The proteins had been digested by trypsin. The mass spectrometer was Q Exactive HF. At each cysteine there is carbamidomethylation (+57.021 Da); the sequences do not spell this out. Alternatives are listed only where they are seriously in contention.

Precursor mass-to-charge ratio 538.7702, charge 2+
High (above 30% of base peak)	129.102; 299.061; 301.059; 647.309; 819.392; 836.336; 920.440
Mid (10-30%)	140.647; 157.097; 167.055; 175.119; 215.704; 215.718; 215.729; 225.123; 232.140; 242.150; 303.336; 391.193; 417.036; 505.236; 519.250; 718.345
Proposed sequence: GVTTAQQSER
P(correct): 0.99
Lower-ranked matches: -
Molecular formula: C42H73N15O18
Theoretical neutral mass: 1075.5258 Da
Precursor mass error: +0.0 ppm
Bonds covered: 7 of 9
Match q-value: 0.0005
Ion assignments: {"129.10": "a2", "157.10": "b2", "175.12": "y1", "391.19": "y3", "519.25": "y4", "647.31": "y5", "718.35": "y6", "819.39": "y7", "920.44": "y8"}